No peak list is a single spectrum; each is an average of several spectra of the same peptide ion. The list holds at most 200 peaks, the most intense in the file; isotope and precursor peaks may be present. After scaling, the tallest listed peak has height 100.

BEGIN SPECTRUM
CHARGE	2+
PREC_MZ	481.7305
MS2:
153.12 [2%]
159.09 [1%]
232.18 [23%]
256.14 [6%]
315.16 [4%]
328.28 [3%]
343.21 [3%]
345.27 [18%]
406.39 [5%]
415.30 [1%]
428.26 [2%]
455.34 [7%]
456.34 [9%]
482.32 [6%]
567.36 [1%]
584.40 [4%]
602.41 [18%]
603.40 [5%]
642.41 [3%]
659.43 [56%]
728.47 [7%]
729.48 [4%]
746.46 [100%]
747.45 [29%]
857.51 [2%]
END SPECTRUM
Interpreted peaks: 232.18 y2, 328.28 y3-NH3, 343.21 b4-H2O, 345.27 y3, 455.34 y4-H2O, 456.34 y4-NH3, 584.40 y5-H2O, 602.41 y5, 603.40 y5 isotope, 642.41 y6-NH3, 659.43 y6, 728.47 y7-H2O, 746.46 y7, 747.45 y7 isotope
Interpretation: DTSGEQLGR
Estimated confidence: secure, 99%
Modifications: none | Elemental formula: C37H63N13O17 | Intensity explained: 89% | Backbone bonds with an ion: 5 of 8

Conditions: The biological source of the sample is Zea mays. Note that fragmentation was by HCD. MS2 resolution: low (0.5 m/z tolerance).